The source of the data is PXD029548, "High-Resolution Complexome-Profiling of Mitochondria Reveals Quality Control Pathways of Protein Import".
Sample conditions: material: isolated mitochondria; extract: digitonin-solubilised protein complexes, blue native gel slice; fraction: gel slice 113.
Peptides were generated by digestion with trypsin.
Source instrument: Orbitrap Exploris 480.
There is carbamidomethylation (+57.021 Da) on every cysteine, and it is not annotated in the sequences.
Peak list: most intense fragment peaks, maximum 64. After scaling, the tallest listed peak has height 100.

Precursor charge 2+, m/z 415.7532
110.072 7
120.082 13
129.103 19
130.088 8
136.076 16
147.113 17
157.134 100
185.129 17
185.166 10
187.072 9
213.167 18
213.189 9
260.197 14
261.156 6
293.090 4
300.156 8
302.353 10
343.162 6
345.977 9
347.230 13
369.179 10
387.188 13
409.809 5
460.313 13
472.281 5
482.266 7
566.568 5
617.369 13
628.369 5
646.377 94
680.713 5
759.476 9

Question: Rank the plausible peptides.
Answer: ALGELSLK
Est. probability: 99%

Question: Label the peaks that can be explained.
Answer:
mz,ion
157.134,a2
646.377,y6
129.103,y1-H2O
147.113,y1
185.129,b2
260.197,y2
387.188,int GELS
460.313,y4
347.230,y3
187.072,int GE
300.156,int LGE
130.088,y1-NH3
628.369,y6-H2O